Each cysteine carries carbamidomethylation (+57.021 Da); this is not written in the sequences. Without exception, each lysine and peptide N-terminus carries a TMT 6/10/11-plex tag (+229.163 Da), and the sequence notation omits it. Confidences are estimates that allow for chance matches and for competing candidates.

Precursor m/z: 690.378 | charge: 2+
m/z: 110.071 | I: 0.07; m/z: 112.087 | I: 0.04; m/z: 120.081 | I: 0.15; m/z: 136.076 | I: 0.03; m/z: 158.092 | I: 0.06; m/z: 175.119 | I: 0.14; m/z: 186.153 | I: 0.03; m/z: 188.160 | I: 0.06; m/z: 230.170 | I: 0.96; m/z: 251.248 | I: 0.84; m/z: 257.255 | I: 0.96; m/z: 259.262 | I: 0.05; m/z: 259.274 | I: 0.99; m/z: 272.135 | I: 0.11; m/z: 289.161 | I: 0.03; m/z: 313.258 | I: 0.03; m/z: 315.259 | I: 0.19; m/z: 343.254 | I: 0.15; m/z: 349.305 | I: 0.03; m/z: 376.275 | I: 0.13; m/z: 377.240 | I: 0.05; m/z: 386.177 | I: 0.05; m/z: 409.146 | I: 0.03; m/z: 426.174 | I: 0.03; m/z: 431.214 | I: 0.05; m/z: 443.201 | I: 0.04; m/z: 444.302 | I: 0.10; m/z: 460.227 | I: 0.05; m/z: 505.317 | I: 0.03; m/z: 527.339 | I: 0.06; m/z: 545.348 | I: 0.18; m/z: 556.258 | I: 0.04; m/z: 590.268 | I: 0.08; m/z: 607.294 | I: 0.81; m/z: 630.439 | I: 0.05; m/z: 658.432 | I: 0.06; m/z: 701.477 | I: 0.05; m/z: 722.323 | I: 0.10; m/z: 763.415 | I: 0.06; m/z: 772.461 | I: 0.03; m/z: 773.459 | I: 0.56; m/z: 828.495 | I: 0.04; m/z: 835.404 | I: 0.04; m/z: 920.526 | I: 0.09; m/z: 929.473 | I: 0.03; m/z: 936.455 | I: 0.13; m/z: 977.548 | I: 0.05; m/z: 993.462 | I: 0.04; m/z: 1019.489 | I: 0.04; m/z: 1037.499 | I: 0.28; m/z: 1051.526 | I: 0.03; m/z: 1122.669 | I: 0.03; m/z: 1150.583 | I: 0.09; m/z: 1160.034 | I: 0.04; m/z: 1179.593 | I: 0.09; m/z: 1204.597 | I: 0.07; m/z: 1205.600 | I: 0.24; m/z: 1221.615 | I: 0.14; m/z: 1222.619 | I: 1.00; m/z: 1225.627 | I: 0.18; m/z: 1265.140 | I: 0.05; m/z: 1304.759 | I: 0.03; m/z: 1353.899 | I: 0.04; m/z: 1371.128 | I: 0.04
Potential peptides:
1. LTTIDFGNNR [99%]
Modifications: only the fixed ones
Calculated monoisotopic mass: 1378.7408 Da
Share of listed intensity explained: 45%
Bond coverage: 9 of 9
Species: Mytilus galloprovincialis
Precursor neutral mass: 1378.741 Da
Order not fixed by the main ion series: none
Matched peaks: 112.087 -> imm. R-NH3; 120.081 -> imm. F; 158.092 -> y1-NH3; 175.119 -> y1; 230.170 -> tag ion; 272.135 -> y2-NH3; 289.161 -> y2; 315.259 -> a1; 343.254 -> b1; 386.177 -> y3-NH3; 431.214 -> internal-TTID; 443.201 -> y4-NH3; 444.302 -> b2; 460.227 -> y4; 527.339 -> b3-H2O; 545.348 -> b3; 590.268 -> y5-NH3; 607.294 -> y5; 630.439 -> a4; 658.432 -> b4; 722.323 -> y6; 773.459 -> b5; 835.404 -> y7; 920.526 -> b6; 936.455 -> y8; 977.548 -> b7; 1019.489 -> y9-H2O; 1037.499 -> y9

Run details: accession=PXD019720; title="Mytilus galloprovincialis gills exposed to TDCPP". Taxonomy: Mytilus galloprovincialis. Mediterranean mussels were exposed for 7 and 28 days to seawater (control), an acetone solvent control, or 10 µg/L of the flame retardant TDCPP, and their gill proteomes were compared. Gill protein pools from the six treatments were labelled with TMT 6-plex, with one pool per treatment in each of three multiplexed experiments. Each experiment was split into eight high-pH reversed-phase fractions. Sample conditions: run type: fraction series; material: gills; mixed conditions: control, solvent control (acetone) and TDCPP 10 µg/L at 7 and 28 days; extract: high pH reversed-phase peptide fraction; fraction: fraction 6. The protease here was trypsin. Instrument: LTQ Orbitrap Elite.